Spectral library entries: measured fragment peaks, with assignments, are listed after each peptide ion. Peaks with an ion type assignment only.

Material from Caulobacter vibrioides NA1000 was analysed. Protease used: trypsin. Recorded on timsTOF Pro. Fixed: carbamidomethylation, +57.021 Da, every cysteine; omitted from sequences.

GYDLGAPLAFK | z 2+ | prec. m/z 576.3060
221.091	3	b2
282.180	11	APL internal
336.115	34	b3
365.215	3	y3
478.301	2	y4
488.218	2	b5-H2O
506.218	3	b5
567.302	3	precursor-H2O++
646.392	11	y6
703.411	100	y7
816.498	25	y8
931.524	33	y9
Posterior probability: 0.99

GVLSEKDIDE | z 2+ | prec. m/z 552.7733
619.300	96	y5
729.375	57	b7
748.336	32	y6
835.366	63	y7
948.458	100	y8
Posterior probability: 0.99